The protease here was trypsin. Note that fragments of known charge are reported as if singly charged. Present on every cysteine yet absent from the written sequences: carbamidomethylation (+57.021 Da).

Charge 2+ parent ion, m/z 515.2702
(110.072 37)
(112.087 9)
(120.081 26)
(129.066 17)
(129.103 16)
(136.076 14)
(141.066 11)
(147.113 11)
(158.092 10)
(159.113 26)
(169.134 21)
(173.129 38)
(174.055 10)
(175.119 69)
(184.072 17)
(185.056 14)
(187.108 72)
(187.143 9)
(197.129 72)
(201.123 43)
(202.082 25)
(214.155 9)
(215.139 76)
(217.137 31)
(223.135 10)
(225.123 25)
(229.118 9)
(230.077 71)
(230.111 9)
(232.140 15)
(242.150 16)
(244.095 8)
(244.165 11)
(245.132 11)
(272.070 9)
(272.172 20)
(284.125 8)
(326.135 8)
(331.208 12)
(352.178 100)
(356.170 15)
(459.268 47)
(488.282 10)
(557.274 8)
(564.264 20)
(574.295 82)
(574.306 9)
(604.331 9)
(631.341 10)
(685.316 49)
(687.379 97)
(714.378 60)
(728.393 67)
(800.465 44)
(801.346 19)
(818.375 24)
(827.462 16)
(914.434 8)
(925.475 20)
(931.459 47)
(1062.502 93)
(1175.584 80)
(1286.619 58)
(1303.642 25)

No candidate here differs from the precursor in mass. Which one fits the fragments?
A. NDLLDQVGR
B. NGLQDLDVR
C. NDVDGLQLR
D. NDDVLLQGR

Candidate A. The counts of b and y ions that match are 8 for A, 1 for B, 3 for C and 4 for D.

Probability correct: 99%
Marked peaks: immonium R-NH3 (112.087); y1-NH3 (158.092); y1 (175.119); a2 (202.082); b2 (230.077); y2 (232.140); b3-NH3 (326.135); y3 (331.208); y4 (459.268); y5 (574.295); y6 (687.379); y7 (800.465)